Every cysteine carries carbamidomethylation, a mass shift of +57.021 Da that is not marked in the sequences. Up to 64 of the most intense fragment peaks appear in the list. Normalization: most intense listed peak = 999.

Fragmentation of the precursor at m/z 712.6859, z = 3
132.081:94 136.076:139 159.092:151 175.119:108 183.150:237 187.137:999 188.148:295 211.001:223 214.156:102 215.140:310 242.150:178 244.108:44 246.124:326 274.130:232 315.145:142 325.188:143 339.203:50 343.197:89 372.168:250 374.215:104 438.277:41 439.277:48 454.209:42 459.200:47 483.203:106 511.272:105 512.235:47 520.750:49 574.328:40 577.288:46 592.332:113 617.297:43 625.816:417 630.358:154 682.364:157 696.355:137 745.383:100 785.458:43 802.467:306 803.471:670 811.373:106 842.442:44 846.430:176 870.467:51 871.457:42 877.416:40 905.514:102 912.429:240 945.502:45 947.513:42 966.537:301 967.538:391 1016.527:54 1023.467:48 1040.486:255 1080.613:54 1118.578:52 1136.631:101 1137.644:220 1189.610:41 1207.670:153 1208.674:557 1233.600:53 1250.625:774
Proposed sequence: SWQGWQIPIQTDNAHGAAR (confident, 99%)
PTMs: none
Elemental formula: C94H138N30O28
Explained intensity: 34%
Residues the ladder does not order: S1-G4, W5-Q6, N13-A14, G16-A18
Assignments:
132.081 94 ?
136.076 139 ?
159.092 151 imm W
175.119 108 y1
183.150 237 ?
187.137 999 ?
188.148 295 ?
211.001 223 ?
214.156 102 ?
215.140 310 ?
242.150 178 ?
244.108 44 ?
246.124 326 a2
274.130 232 ?
315.145 142 ?
325.188 143 internal IQT-H2O
339.203 50 internal QIP
343.197 89 internal IQT
372.168 250 internal WQG
374.215 104 y4
438.277 41 ?
439.277 48 ?
454.209 42 ?
459.200 47 b4
483.203 106 ?
511.272 105 y5
512.235 47 y10-NH3++
520.750 49 y10++
574.328 40 ?
577.288 46 y11++
592.332 113 ?
617.297 43 y12-NH3++
625.816 417 y12++
630.358 154 ?
682.364 157 y13++
696.355 137 y7
745.383 100 ?
785.458 43 ?
802.467 306 ?
803.471 670 ?
811.373 106 y8
842.442 44 ?
846.430 176 ?
870.467 51 ?
871.457 42 ?
877.416 40 ?
905.514 102 ?
912.429 240 y9
945.502 45 ?
947.513 42 ?
966.537 301 ?
967.538 391 ?
1016.527 54 ?
1023.467 48 y10-NH3
1040.486 255 y10
1080.613 54 ?
1118.578 52 ?
1136.631 101 ?
1137.644 220 ?
1189.610 41 ?
1207.670 153 ?
1208.674 557 ?
1233.600 53 y12-NH3
1250.625 774 y12

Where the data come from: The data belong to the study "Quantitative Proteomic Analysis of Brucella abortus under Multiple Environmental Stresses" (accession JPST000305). The sample originates from Brucella abortus. Conditions of this sample: strain: 104-M; material: cells. Digestion was done with trypsin. MS/MS acquired on Q Exactive.